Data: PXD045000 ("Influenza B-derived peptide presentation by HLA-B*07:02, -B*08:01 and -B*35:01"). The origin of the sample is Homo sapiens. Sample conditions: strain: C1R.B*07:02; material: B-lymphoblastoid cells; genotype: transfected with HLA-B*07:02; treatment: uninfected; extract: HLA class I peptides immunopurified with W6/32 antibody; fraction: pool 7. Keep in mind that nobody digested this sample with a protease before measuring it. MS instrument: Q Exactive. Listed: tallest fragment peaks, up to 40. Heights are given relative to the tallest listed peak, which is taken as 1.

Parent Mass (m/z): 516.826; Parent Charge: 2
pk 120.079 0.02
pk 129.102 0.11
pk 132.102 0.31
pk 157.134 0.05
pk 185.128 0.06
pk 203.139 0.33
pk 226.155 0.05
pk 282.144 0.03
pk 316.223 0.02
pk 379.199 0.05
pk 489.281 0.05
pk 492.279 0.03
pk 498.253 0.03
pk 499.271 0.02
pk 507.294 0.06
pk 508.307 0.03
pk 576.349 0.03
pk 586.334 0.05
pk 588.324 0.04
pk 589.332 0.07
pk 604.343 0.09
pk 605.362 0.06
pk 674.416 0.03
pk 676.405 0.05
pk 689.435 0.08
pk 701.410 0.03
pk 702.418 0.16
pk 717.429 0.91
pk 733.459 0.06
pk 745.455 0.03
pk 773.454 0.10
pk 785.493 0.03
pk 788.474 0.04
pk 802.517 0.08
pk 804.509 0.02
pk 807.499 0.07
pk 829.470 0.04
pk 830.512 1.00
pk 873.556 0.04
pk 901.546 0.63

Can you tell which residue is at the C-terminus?
Leucine or isoleucine (L/I)

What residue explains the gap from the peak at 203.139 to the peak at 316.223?
The separation is 113.084, consistent with leucine or isoleucine (L/I) at residue mass 113.084.

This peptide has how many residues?
Length: 10 residues.

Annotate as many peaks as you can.
132.102 = y1 +L; 203.139 = y2 +A; 316.223 = y3 +L; 807.499 = y8; 226.155 = b2 +KP; 507.294 = b5 +PPS; 604.343 = b6 +P; 717.429 = b7 +L; 830.512 = b8 +L; 901.546 = b9 +A; 185.128 = y2-H2O; 489.281 = b5-H2O; 586.334 = b6-H2O; 576.349 = a6; 689.435 = a7; 802.517 = a8; 873.556 = a9; 508.307 = precursor-NH3++; 282.144 = int PPS; 379.199 = int PPPS; 492.279 = int PPSPL; 589.332 = int PPPSPL; 605.362 = int PPSPLL

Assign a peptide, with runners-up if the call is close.
KPPPSPLLAL - very strong